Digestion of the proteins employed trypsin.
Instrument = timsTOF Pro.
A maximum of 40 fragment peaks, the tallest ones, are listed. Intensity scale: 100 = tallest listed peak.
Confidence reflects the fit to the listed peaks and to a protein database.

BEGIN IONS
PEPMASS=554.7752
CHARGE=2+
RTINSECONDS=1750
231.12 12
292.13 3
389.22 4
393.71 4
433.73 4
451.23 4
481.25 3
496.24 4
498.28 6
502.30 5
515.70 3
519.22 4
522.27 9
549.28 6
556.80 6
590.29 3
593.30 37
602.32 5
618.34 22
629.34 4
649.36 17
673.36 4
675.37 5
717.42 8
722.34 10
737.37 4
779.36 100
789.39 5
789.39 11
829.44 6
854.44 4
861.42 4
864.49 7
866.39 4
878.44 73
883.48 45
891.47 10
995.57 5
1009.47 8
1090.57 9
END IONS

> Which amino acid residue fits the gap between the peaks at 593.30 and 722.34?
Gap: 129.04 | Match: glutamate (E) | Residue mass: 129.04

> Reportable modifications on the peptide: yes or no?
No modification to report.

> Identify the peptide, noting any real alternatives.
VMVGEAAFER
Probability: 99%

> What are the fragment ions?
231.12 → b2
451.23 → y3
496.24 → y9-H2O++
522.27 → y4
593.30 → y5
722.34 → y6
779.36 → y7
861.42 → y8-NH3
878.44 → y8
1009.47 → y9

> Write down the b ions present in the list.
b2.

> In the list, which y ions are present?
y3, y4, y5, y6, y7, y8 and y9.

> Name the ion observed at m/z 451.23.
The m/z 451.23 peak is y3, meaning the last 3 residues (FER), charge 1+.

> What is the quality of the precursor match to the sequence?
The theoretical value, m/z 554.7764, yields a relative error of -2.2 ppm.